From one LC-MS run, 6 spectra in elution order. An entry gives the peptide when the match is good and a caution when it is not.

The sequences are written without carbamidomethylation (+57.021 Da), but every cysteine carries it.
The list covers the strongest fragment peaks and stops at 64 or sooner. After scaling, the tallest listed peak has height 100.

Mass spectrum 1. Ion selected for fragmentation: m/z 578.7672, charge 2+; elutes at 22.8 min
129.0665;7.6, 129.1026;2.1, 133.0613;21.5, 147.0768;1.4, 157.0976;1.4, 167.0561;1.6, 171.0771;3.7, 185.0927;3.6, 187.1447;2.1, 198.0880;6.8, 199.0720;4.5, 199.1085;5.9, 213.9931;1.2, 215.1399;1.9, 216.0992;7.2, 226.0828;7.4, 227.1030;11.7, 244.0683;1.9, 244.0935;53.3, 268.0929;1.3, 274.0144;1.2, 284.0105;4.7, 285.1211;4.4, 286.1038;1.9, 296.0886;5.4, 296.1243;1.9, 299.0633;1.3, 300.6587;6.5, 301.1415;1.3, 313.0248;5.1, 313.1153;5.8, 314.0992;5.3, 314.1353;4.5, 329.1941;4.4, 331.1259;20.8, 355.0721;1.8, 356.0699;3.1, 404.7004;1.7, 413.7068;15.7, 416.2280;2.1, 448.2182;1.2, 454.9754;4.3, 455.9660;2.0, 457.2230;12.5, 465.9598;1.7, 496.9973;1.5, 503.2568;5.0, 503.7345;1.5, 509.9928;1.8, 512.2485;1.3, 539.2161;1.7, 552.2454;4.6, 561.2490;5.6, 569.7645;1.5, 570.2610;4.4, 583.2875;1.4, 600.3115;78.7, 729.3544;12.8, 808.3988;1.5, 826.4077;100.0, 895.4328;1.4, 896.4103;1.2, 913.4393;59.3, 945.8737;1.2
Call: N[Deamidated]QSPEPSSGPR
Assignment confidence: 0.75
Other contenders: NQ[Deamidated]SPEPSSGPR 0.20
The site of the modification is ambiguous.
Assignments for the leading candidate:
| m/z | ion |
|---|---|
| 157.10 | int. SP-CO |
| 185.09 | int. SP |
| 199.11 | int. PE-CO |
| 216.10 | a2+ |
| 226.08 | b2-H2O+ |
| 227.10 | int. PE |
| 244.09 | b2+ |
| 296.12 | int. SPE-H2O |
| 300.66 | y6++ |
| 313.12 | b3-H2O+ |
| 314.10 | b3-NH3+ |
| 314.14 | int. SPE |
| 329.19 | y3+ |
| 331.13 | b3+ |
| 404.70 | y8-H2O++ |
| 413.71 | y8++ |
| 416.23 | y4+ |
| 448.22 | y9-H2O++ |
| 457.22 | y9++ |
| 503.26 | y5+ |
| 512.25 | y10-H2O++ |
| 539.22 | b5-H2O+ |
| 569.76 | precursor-H2O++ |
| 583.29 | y6-NH3+ |
| 600.31 | y6+ |
| 729.35 | y7+ |
| 808.40 | y8-H2O+ |
| 826.41 | y8+ |
| 895.43 | y9-H2O+ |
| 896.41 | y9-NH3+ |
| 913.44 | y9+ |

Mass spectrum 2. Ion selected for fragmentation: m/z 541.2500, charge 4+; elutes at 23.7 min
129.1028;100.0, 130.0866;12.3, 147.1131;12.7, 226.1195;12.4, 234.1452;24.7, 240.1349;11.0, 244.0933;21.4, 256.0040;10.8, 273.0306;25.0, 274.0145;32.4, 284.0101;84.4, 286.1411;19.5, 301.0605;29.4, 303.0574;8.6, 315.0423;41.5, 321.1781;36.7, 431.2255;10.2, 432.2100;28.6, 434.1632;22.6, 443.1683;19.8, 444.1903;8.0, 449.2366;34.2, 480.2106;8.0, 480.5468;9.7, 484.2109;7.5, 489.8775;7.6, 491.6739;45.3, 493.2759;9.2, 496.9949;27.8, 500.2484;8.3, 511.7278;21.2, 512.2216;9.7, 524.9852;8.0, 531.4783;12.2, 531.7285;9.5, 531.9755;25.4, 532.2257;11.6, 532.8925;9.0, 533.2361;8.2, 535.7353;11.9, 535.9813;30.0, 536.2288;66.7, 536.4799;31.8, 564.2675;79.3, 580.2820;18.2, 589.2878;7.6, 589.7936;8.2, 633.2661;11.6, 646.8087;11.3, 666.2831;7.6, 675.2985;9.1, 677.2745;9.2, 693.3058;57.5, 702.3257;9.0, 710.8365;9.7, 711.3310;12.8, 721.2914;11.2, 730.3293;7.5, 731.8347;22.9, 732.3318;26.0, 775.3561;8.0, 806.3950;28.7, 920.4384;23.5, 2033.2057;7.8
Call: [Acetyl]-DKQQAEENEKNLEDQSSK
Assignment confidence: 0.90
Calculated monoisotopic mass: 2160.9771 Da
Precursor error: -2.9 ppm
Backbone bonds with an ion: 12 of 17
Stretches of unproven order: D1-K2, Q3-A5, E7-N8, E9-K10
Assignments:
| m/z | ion |
|---|---|
| 129.10 | y1-H2O+ |
| 130.09 | y1-NH3+ |
| 147.11 | y1+ |
| 234.15 | y2+ |
| 286.14 | b2+ |
| 321.18 | y3+ |
| 431.23 | y4-H2O+ |
| 432.21 | y4-NH3+ |
| 449.24 | y4+ |
| 484.21 | b8-H2O++ |
| 564.27 | y5+ |
| 580.28 | y10-H2O++ |
| 589.29 | y10++ |
| 589.79 | y10++ isotope |
| 675.30 | y6-H2O+ |
| 693.31 | y6+ |
| 702.33 | y12-NH3++ |
| 710.84 | y12++ |
| 775.36 | y13++ |
| 806.40 | y7+ |
| 920.44 | y8+ |

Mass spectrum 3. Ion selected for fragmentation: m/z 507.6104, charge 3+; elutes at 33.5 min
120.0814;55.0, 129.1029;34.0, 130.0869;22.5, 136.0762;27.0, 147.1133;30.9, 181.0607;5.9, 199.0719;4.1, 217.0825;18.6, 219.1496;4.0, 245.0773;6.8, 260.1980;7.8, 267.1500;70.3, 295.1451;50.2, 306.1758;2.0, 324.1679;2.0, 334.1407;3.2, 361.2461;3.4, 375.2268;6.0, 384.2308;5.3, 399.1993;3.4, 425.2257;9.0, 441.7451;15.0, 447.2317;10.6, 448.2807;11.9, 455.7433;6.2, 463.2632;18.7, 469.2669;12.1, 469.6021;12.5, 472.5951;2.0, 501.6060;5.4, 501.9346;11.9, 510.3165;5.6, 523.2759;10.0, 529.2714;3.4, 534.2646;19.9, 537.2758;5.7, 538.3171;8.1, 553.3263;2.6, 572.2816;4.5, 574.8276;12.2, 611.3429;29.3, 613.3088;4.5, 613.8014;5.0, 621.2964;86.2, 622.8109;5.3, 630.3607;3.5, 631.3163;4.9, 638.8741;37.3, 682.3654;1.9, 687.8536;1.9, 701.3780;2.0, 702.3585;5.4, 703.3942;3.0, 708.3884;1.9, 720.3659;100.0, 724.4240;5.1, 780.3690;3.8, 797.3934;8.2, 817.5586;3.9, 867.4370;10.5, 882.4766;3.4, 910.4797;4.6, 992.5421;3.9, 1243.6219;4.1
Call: DEKRPGNIYSTLK
Assignment confidence: 0.99
Calculated monoisotopic mass: 1519.7995 Da
Precursor error: +6.5 ppm
Backbone bonds with an ion: 10 of 12
Stretches of unproven order: P5-N7
Assignments:
| m/z | ion |
|---|---|
| 129.10 | y1-H2O+ |
| 130.09 | y1-NH3+ |
| 136.08 | imm. Y |
| 147.11 | y1+ |
| 217.08 | a2+ |
| 245.08 | b2+ |
| 260.20 | y2+ |
| 306.18 | y5++ |
| 361.25 | y3+ |
| 399.20 | b7++ |
| 425.23 | int. RPGN |
| 447.23 | b8-NH3++ |
| 448.28 | y4+ |
| 455.74 | b8++ |
| 469.27 | y12+++ |
| 469.60 | y12+++ isotope |
| 501.61 | precursor-H2O+++ |
| 501.93 | precursor-NH3+++ |
| 529.27 | b4+ |
| 537.28 | b9++ |
| 572.28 | b10-NH3++ |
| 574.83 | y10++ |
| 611.34 | y5+ |
| 630.36 | y11-NH3++ |
| 631.32 | b11++ |
| 638.87 | y11++ |
| 687.85 | b12++ |
| 703.39 | y12++ |
| 724.42 | y6+ |
| 780.37 | b7-NH3+ |
| 797.39 | b7+ |
| 910.48 | b8+ |
| 992.54 | y9+ |
| 1243.62 | b11-H2O+ |

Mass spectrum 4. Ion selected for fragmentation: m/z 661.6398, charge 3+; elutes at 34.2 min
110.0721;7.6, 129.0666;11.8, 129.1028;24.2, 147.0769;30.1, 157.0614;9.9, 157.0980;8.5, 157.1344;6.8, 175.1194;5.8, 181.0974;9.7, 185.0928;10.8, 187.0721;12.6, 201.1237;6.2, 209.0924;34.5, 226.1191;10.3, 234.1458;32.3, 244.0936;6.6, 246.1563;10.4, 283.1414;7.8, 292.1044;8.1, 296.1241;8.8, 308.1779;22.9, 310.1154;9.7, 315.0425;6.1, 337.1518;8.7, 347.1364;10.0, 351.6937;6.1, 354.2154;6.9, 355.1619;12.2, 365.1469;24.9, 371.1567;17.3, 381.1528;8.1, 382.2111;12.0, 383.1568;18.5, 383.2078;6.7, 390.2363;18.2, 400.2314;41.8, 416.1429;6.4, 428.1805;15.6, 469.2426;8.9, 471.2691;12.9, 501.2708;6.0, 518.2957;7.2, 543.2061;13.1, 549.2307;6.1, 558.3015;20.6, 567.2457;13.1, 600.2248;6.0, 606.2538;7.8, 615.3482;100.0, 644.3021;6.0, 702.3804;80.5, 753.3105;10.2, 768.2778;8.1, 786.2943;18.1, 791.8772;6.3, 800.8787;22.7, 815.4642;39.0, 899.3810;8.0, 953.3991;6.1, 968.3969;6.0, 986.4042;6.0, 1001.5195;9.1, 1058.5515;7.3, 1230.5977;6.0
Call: [Gln->pyro-Glu]-QPSSPSGEGDGGELSPQGVSK
Assignment confidence: 0.99
Calculated monoisotopic mass: 1981.8865 Da
Precursor error: +5.6 ppm
Backbone bonds with an ion: 13 of 20
Stretches of unproven order: Q1-P2, P5-S6, G7-E8, G9-D10, G12-E13, G18-V19, S20-K21
Assignments:
| m/z | ion |
|---|---|
| 129.10 | y1-H2O+ |
| 157.10 | int. GV |
| 181.10 | a2+ |
| 185.09 | int. PS |
| 187.07 | int. GE |
| 201.12 | int. LS |
| 209.09 | b2+ |
| 226.12 | int. PQ |
| 234.15 | y2+ |
| 244.09 | int. GEG |
| 283.14 | int. PQG |
| 296.12 | b3+ |
| 308.18 | y6++ |
| 351.69 | y7++ |
| 355.16 | a4+ |
| 365.15 | b4-H2O+ |
| 371.16 | int. PSGE |
| 382.21 | int. PQGV |
| 383.16 | b4+ |
| 390.24 | y4+ |
| 428.18 | int. PSGEG |
| 469.24 | int. PQGVS |
| 501.27 | y10++ |
| 518.30 | y5+ |
| 543.21 | int. PSGEGD |
| 549.23 | b6-H2O+ |
| 567.25 | b6+ |
| 606.25 | b7-H2O+ |
| 615.35 | y6+ |
| 702.38 | y7+ |
| 753.31 | b8+ |
| 791.88 | y17-H2O++ |
| 800.88 | y17++ |
| 815.46 | y8+ |
| 1058.55 | y11+ |
| 1230.60 | y13+ |

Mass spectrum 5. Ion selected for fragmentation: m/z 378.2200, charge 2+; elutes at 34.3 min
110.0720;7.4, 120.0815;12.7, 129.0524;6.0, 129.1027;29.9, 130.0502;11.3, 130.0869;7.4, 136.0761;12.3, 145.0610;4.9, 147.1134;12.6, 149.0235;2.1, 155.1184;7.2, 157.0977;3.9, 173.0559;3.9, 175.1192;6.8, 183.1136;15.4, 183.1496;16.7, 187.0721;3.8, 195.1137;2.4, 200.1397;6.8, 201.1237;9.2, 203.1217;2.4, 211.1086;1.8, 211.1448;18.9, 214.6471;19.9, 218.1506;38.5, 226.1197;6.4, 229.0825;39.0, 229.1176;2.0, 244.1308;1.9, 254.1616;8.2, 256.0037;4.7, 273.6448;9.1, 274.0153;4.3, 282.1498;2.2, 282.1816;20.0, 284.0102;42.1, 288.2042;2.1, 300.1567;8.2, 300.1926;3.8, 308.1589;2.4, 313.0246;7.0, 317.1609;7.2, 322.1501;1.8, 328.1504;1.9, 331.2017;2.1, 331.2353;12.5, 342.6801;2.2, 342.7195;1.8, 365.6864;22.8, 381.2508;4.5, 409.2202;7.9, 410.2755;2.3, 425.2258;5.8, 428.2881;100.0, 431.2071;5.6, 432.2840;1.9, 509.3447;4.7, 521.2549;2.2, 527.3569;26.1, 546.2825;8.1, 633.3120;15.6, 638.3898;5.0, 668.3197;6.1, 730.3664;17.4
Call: [Acetyl]-GEVPLAK
Assignment confidence: 0.99
Calculated monoisotopic mass: 754.4225 Da
Precursor error: +3.9 ppm
Backbone bonds with an ion: 5 of 6
Stretches of unproven order: G1-E2
Assignments:
| m/z | ion |
|---|---|
| 129.10 | y1-H2O+ |
| 130.09 | y1-NH3+ |
| 147.11 | y1+ |
| 183.15 | int. PL-CO |
| 200.14 | y2-H2O+ |
| 201.12 | y2-NH3+ |
| 211.11 | int. EV-H2O |
| 211.14 | int. PL |
| 214.65 | y4++ |
| 218.15 | y2+ |
| 229.08 | b2+ |
| 229.12 | int. EV |
| 282.18 | int. PLA |
| 300.16 | a3+ |
| 328.15 | b3+ |
| 331.24 | y3+ |
| 381.25 | int. VPLA |
| 410.28 | y4-H2O+ |
| 428.29 | y4+ |
| 527.36 | y5+ |
| 638.39 | y6-H2O+ |

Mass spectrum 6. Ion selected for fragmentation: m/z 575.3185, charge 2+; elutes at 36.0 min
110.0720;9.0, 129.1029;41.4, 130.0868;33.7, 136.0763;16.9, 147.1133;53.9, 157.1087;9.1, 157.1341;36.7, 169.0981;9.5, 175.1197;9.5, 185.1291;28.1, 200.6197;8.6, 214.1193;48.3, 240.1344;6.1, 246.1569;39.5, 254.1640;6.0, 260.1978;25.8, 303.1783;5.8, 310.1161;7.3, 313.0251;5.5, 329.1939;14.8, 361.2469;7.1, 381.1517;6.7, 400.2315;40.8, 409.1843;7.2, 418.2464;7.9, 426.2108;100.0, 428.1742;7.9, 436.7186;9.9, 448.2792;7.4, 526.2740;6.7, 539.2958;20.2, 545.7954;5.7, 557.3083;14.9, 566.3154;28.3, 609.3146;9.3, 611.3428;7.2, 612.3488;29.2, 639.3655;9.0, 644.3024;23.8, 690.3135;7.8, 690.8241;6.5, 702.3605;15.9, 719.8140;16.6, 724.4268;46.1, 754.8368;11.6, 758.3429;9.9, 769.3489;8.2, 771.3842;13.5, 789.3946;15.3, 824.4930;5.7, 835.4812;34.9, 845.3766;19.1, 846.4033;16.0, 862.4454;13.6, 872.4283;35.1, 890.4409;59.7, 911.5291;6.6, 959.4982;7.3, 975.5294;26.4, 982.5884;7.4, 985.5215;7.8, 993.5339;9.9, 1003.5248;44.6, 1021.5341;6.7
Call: RPGN[Deamidated]IYSTLK
Assignment confidence: 0.99
Calculated monoisotopic mass: 1148.6190 Da
Precursor error: +3.0 ppm
Backbone bonds with an ion: 8 of 9
Stretches of unproven order: G3-N4
Assignments:
| m/z | ion |
|---|---|
| 129.10 | y1-H2O+ |
| 130.09 | y1-NH3+ |
| 136.08 | imm. Y |
| 147.11 | y1+ |
| 254.16 | b2+ |
| 260.20 | y2+ |
| 361.25 | y3+ |
| 409.18 | b4-NH3+ |
| 426.21 | b4+ |
| 436.72 | b8-H2O++ |
| 448.28 | y4+ |
| 539.30 | b5+ |
| 566.32 | precursor-H2O++ |
| 611.34 | y5+ |
| 702.36 | b6+ |
| 724.43 | y6+ |
| 771.38 | b7-H2O+ |
| 789.39 | b7+ |
| 862.45 | a8+ |
| 872.43 | b8-H2O+ |
| 890.44 | b8+ |
| 975.53 | a9+ |
| 985.52 | b9-H2O+ |
| 993.53 | y9+ |
| 1003.52 | b9+ |

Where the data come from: The material is from Homo sapiens. The sample was digested using trypsin. Ions fragmented via HCD.